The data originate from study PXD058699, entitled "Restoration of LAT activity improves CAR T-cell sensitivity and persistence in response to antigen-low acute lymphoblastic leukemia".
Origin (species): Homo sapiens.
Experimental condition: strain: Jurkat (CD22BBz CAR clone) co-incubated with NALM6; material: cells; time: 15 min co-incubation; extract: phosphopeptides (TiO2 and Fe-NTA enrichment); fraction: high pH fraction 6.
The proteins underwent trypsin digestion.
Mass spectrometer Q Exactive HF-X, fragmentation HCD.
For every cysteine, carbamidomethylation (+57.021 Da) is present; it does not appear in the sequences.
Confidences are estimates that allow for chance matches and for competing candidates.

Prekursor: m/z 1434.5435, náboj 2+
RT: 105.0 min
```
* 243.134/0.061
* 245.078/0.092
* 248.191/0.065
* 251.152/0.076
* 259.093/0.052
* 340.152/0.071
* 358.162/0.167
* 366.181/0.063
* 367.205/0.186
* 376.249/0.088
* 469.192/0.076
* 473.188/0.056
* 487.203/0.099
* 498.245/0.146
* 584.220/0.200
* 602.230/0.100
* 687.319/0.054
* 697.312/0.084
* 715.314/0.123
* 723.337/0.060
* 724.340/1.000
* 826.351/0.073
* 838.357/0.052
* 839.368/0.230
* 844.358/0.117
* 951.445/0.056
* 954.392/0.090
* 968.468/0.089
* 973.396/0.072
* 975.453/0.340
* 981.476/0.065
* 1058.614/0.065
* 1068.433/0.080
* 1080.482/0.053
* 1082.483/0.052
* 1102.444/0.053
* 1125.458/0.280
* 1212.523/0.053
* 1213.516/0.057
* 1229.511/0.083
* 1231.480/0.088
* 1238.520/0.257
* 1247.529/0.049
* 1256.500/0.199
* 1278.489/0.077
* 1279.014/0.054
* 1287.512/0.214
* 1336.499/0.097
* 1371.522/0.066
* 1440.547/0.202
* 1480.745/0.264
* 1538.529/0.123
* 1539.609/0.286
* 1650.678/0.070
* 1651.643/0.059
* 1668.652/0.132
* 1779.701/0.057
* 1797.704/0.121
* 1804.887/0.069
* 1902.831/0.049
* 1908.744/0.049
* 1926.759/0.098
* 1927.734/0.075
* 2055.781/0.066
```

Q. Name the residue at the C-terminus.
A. Arginine, i.e. R.

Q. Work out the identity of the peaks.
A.
y3 367.205
y4 498.245
y6 724.340
y7 839.368
y8 954.392
y9 1068.433
y10 1125.458
y11 1256.500
y12 1371.522
y13 1538.529
b2 245.078
b3 358.162
b4 487.203
b5 602.230
b6 715.314
b7 844.358
b8 973.396
b9 1102.444
b10 1231.480
y13-H3PO4 1440.547
y14-H3PO4 1539.609
y15-H3PO4 1668.652
y16-H3PO4 1797.704
y17-H3PO4 1926.759
y18-H3PO4 2055.781
b3-H2O 340.152
b4-H2O 469.192
b5-H2O 584.220
b6-H2O 697.312
b7-H2O 826.351
a6 687.319
internal-LE 243.134
internal-EE 259.093
internal-DLED 473.188

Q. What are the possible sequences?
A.
  EDLEDLEEEEVS[Phospho]DMGNDDPEMGER[Label:13C(6)]	0.99

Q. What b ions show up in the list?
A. b2, b3, b4, b5, b6, b7, b8, b9 and b10.

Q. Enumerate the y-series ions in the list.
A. y3, y4, y6, y7, y8, y9, y10, y11, y12 and y13.